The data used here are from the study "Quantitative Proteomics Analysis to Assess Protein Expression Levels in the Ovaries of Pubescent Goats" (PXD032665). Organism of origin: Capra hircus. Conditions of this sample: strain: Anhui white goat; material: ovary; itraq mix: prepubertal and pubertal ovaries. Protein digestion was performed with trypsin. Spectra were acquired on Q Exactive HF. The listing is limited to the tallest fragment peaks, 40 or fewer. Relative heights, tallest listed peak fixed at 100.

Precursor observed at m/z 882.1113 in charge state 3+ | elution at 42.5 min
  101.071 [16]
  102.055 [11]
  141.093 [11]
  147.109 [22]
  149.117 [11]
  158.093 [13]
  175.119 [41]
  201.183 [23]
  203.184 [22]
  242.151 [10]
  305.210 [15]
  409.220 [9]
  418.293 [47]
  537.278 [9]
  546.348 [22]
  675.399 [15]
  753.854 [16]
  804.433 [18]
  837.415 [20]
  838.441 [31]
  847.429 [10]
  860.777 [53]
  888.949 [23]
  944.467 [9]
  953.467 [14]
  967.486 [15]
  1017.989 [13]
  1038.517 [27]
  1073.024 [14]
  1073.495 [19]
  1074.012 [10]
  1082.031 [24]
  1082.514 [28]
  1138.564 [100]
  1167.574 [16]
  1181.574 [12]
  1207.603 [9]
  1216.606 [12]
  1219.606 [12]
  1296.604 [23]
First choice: [iTRAQ8plex]-LQEEM[Oxidation]LQREEAESTLQSFR, 0.99
PTMs: an iTRAQ 8-plex tag on the N-terminus and oxidation on M5; Molecular formula: C104[13C]7H182N31[15N]O40S; Error: +0.1 ppm; Cleavages seen: 13 of 18; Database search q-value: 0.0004; From protein: Vimentin (VIM, A0A8C2RW95); Protein positions: 203-221; Order not shown by the fragments: L6-R8, S13-L15, S17-F18
Assignments:
175.119  y1 +R
409.220  y3 +SF
537.278  y4 +Q
838.441  y7 +STL
967.486  y8 +E
1038.517  y9 +A
1167.574  y10 +E
1296.604  y11 +E
847.429  y14^2 +LQR
418.293  b1 +[iTRAQ8plex]-L
546.348  b2 +Q
675.399  b3 +E
804.433  b4 +E
158.093  y1-17
860.777  prec-64^3
101.071  immonium Q
102.055  immonium E
305.210  tag ion